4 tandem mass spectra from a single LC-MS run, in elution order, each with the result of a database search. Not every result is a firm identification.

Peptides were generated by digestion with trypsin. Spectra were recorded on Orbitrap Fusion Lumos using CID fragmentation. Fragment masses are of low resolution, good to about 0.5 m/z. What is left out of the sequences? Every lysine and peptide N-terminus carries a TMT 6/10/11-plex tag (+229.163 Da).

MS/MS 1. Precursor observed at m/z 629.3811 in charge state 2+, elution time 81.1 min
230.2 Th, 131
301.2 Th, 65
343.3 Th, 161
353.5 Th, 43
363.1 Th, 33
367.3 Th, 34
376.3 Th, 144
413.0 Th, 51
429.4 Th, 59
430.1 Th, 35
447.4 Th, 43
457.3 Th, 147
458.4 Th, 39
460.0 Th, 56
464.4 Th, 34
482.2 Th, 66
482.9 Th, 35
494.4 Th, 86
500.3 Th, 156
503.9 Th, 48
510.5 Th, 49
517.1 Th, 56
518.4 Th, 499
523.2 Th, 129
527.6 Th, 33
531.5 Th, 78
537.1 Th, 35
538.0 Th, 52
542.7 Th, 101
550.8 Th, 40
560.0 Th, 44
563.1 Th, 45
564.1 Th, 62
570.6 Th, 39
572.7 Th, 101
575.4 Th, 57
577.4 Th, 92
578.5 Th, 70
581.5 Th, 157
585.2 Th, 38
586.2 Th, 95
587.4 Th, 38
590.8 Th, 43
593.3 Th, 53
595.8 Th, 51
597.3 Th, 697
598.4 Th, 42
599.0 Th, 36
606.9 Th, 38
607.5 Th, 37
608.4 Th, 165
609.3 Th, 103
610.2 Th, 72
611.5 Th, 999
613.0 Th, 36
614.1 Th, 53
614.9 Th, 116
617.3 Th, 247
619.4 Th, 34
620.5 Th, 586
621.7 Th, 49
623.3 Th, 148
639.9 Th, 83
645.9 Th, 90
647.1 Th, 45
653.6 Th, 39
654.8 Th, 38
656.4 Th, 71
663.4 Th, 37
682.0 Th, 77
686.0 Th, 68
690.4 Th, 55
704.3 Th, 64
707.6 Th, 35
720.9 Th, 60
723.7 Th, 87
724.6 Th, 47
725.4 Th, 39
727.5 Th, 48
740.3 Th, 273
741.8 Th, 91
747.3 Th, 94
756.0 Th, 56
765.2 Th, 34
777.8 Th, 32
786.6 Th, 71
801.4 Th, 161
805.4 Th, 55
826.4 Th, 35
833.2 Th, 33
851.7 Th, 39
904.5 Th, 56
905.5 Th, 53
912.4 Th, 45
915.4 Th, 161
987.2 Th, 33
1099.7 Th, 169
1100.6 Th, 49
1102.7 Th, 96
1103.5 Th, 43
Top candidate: LNPADAAK
Match confidence: likely
Alternative assignments: n/a
Labelled peaks: 376.3 y1, 447.4 y2, 518.4 y3, 801.4 y6, 915.4 y7, 343.3 b1, 457.3 b2, 740.3 b5, 500.3 y3-H2O, 608.4 b4-NH3, 620.5 precursor-H2O^2+

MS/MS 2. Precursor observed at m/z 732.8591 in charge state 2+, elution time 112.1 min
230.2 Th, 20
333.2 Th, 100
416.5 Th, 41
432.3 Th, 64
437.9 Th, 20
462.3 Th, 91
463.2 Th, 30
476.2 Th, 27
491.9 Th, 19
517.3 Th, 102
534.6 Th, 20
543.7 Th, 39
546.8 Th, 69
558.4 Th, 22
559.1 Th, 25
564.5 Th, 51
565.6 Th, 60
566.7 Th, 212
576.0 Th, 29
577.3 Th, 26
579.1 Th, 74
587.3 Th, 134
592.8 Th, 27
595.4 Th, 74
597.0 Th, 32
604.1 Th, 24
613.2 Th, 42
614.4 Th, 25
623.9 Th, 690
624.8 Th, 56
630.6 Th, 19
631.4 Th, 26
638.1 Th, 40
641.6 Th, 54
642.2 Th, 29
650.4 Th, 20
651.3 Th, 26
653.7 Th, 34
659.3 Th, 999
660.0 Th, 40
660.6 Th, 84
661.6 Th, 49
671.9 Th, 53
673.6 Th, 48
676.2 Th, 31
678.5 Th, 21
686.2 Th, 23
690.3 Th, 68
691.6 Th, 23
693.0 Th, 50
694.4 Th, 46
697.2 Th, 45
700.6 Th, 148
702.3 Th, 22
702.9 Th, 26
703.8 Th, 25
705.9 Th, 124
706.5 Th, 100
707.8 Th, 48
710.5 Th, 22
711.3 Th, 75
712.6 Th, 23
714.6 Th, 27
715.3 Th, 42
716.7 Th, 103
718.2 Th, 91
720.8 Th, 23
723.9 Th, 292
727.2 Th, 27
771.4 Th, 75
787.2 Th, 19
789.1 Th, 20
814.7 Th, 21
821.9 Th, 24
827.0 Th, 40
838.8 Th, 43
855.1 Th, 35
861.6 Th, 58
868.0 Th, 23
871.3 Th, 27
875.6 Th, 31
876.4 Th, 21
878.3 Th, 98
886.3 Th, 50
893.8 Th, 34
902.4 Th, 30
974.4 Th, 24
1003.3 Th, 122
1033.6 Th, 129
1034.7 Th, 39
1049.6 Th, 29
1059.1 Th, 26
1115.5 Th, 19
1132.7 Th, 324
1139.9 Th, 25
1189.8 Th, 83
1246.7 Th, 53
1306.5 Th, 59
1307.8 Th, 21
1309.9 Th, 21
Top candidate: EGQNLDFVGGAE
Match confidence: likely
Alternative assignments: n/a
Labelled peaks: 333.2 y4, 432.3 y5, 694.4 y7, 1049.6 y10, 771.4 b5, 1033.6 b7, 1132.7 b8, 1189.8 b9, 1246.7 b10, 1115.5 b8-NH3, 723.9 precursor-H2O^2+, 1034.7 b7 isotope

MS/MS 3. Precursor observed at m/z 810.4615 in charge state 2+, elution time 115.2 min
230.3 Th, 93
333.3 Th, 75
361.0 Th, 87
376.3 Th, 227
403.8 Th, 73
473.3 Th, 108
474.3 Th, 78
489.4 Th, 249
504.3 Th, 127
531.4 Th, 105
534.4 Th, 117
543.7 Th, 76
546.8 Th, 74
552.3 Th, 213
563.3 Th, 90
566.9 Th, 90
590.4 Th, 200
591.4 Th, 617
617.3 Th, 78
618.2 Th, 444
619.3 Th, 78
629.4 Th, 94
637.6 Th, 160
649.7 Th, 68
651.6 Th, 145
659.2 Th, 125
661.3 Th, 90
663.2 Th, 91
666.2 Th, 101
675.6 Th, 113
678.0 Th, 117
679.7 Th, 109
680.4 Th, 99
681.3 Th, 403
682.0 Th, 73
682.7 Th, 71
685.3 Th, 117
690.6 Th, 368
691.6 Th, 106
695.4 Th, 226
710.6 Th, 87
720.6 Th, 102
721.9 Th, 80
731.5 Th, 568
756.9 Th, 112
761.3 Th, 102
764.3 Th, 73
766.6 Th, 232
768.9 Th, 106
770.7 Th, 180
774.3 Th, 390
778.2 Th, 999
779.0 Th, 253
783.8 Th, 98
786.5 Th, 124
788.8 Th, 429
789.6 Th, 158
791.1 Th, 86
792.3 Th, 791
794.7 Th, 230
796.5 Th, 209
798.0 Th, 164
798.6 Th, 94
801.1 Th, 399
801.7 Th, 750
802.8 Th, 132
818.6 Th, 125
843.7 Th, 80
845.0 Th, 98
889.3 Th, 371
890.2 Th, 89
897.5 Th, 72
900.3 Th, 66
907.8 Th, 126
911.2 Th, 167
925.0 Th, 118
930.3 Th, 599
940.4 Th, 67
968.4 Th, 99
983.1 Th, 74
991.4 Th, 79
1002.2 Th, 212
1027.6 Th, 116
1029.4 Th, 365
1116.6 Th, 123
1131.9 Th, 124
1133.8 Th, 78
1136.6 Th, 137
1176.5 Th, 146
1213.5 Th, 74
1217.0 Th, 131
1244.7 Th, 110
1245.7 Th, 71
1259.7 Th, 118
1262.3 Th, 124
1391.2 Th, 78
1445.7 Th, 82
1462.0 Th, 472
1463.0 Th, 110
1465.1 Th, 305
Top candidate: MQELAQVSQK
Match confidence: near certain
Alternative assignments: n/a
Molecular formula: C64[13C]8H124N16[15N]2O21S; Order not shown by the fragments: none
Labelled peaks: 376.3 y1, 504.3 y2, 591.4 y3, 690.6 y4, 818.6 y5, 889.3 y6, 1259.7 y9, 361.0 b1, 489.4 b2, 618.2 b3, 731.5 b4, 930.3 b6, 1029.4 b7, 1116.6 b8, 1244.7 b9, 333.3 a1, 590.4 a3, 801.7 precursor-H2O^2+, 619.3 b3 isotope, 691.6 y4 isotope, 890.2 y6 isotope, 1245.7 b9 isotope

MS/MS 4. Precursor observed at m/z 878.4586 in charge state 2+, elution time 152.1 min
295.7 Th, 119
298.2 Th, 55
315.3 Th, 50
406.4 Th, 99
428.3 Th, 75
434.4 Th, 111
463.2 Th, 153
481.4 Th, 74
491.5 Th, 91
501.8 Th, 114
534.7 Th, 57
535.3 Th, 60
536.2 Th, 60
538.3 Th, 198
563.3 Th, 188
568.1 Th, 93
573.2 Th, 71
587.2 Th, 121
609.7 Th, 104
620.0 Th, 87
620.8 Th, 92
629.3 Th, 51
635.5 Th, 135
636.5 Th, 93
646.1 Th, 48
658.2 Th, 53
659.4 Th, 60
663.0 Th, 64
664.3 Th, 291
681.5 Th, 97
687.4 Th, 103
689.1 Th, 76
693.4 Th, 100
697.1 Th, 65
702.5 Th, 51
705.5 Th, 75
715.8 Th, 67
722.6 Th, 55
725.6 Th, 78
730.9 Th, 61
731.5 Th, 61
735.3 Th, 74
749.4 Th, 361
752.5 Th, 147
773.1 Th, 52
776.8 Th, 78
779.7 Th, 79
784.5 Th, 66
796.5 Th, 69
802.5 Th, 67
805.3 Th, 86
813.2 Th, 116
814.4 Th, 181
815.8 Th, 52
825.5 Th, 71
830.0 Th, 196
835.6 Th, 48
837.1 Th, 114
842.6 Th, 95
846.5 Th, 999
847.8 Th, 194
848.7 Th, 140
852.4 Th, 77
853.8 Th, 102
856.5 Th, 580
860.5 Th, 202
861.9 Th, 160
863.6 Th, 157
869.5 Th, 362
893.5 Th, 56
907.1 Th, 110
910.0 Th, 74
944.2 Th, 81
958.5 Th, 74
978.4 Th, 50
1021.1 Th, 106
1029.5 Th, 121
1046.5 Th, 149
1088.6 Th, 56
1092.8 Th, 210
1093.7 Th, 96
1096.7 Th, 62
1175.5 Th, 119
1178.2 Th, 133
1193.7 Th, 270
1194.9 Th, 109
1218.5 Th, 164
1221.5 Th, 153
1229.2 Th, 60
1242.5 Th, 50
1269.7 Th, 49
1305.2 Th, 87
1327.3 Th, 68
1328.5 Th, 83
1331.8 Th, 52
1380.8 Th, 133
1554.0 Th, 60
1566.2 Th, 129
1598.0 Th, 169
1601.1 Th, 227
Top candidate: GFETPTINELSYR
Match confidence: very likely
Alternative assignments: n/a
Molecular formula: C76[13C]4H123N18[15N]O25; Order not shown by the fragments: G1-F2, P5-E9, S11-R13
Labelled peaks: 538.3 y4, 1092.8 y9, 1193.7 y10, 434.4 b2, 563.3 b3, 664.3 b4, 1218.5 b9, 1331.8 b10, 1175.5 y10-H2O, 406.4 a2, 535.3 a3, 869.5 precursor-H2O^2+, 1093.7 y9 isotope, 1194.9 y10 isotope